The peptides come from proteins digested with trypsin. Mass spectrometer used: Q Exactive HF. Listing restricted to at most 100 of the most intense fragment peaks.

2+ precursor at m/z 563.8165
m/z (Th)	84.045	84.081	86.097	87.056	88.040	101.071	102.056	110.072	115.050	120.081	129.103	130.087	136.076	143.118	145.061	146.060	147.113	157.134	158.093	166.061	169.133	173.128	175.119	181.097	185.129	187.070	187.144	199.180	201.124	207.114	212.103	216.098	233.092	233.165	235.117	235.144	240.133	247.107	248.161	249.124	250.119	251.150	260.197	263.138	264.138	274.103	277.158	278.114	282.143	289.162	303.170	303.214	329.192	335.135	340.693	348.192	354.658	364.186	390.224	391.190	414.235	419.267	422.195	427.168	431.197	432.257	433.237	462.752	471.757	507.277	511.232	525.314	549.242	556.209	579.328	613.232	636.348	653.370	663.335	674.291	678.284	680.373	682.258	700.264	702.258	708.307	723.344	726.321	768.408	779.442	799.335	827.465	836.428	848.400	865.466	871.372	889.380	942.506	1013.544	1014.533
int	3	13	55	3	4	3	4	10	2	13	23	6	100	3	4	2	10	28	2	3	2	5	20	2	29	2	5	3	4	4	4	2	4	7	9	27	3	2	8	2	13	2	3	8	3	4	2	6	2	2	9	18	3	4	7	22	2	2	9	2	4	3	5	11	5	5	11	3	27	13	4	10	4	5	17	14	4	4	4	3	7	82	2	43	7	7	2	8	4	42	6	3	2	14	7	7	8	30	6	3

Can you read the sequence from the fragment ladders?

For precursor m/z 563.8165 and charge 2+: neutral mass 1125.618 Da.

Series: y; read from: C-terminus; start: water plus a proton (19.018):
y1 175.119: +156.101 = R
y2 303.214: +128.095 = K
y3 432.257: +129.043 = E
y4 579.328: +147.071 = F
y5 680.373: +101.045 = T
y6 779.442: +99.069 = V
y7 942.506: +163.064 = Y
y8 1013.544: +71.038 = A
Delta (MH+ - last y): 113.08 = L/I

Here is the b series, read from the N-terminus and starting from a proton (1.007):
b2 185.129: +184.122 = possibly A + L/I
b3 348.192: +163.063 = Y

Spectrum assigned to LAYVTFEKR (calc. 1125.618 Da). Telling L from I takes more than these masses.

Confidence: very strong
Fragment annotation: 84.05 E-H2O immonium, 84.08 K-NH3 immonium, 86.10 L/I immonium, 102.06 E immonium, 120.08 F immonium, 136.08 Y immonium, 157.13 a2, 158.09 y1-NH3, 173.13 internal-VT-CO, 175.12 y1, 185.13 b2, 201.12 internal-VT, 235.14 internal-YV-CO, 249.12 internal-TF, 263.14 internal-YV, 303.21 y2, 340.69 y5(2+), 348.19 b3, 364.19 internal-YVT, 390.22 y6(2+), 432.26 y3, 462.75 y7-H2O(2+), 471.76 y7(2+), 507.28 y8(2+), 579.33 y4, 680.37 y5, 779.44 y6, 942.51 y7, 1013.54 y8